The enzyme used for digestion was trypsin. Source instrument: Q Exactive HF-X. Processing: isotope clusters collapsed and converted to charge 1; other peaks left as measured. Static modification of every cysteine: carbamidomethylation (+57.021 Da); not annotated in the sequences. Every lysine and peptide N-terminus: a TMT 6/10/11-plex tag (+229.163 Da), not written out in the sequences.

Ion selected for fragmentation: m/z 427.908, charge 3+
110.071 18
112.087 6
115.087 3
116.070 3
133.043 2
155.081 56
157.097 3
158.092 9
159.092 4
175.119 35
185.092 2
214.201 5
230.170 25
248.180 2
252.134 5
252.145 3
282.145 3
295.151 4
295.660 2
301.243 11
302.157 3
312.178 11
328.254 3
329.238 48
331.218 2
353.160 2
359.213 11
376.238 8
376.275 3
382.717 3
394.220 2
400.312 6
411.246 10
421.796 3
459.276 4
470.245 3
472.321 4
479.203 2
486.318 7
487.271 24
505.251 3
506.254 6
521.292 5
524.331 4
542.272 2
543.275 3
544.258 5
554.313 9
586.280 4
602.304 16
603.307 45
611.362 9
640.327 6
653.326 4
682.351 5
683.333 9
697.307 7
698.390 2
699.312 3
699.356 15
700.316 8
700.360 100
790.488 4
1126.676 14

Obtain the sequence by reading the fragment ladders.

The precursor, m/z 427.908 with charge state 3+, has neutral mass 1280.702 Da.

For the y series, read from the C-terminus and start from water plus a proton (19.018):
y1 175.119: +156.101 = R
y2 312.178: +137.059 = H
y3 411.246: +99.068 = V
y4 524.331: +113.085 = L/I
y5 611.362: +87.031 = S
y6 698.390: +87.028 = S
What remains between the final y ion and the whole peptide (MH+)? 583.32 = a gap, left open

b ladder, starting at 1.007 for a proton, read from the N-terminus:
b1 359.213: +358.206 = E with the terminal +229.16
b2 487.271: +128.058 = Q

b 487.271 plus y 698.390 differs from the neutral mass plus two protons by 97.06 = P

The matched sequence, EQPSSIVHR, has a theoretical mass of 1280.704 Da. The mass differences alone cannot distinguish L from I.

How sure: almost certain, 99%
Marked peaks: immonium H = 110.07, immonium R-NH3 = 112.09, y(1)-NH3 = 158.09, y(1) = 175.12, cleaved tag = 230.17, y(2)-NH3 = 295.15, y(2) = 312.18, a(1) = 331.22, b(1) = 359.21, y(3)-NH3 = 394.22, y(3) = 411.25, a(2) = 459.28, b(2)-NH3 = 470.25, b(2) = 487.27, y(4) = 524.33, y(5) = 611.36, y(6) = 698.39